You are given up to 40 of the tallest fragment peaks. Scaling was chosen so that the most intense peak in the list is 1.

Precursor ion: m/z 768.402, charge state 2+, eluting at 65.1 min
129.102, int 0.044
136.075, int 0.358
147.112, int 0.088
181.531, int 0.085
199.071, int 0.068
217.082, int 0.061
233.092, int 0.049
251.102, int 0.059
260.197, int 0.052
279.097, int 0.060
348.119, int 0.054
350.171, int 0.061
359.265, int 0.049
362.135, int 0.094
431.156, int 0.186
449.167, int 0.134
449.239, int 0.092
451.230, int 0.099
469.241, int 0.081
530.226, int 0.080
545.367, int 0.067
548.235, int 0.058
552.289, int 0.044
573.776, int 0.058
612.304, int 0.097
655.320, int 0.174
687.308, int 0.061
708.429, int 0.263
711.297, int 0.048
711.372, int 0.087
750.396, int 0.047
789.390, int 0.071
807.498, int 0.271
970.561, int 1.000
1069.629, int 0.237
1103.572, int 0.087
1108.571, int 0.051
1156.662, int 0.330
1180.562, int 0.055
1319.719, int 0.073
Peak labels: y(1) +K (147.11); y(2) +L (260.20); y(3) +V (359.27); y(4) +K(cm) (545.37); y(5) +Y (708.43); y(6) +V (807.50); y(7) +Y (970.56); y(8) +V (1069.63); y(9) +S (1156.66); y(10) +Y (1319.72); b(2) +ES (217.08); y(1)-H2O (129.10); b(2)-H2O (199.07); b(3)-H2O (362.14); b(4)-H2O (449.17); b(5)-H2O (548.24); b(6)-H2O (711.30); int SY-H2O (233.09); int SY (251.10); int YK(cm) (350.17); int VYK(cm) (449.24); int YVYK(cm) (612.30); imm(Y) (136.08)
First choice: ESYSVYVYK(cm)VLK (75%); another sequence or form (25%)

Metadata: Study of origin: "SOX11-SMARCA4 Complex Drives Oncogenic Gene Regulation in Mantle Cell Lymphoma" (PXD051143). Species of origin: Homo sapiens. Cleavage enzyme: trypsin. Recorded with HCD fragmentation (instrument: Orbitrap Fusion Lumos).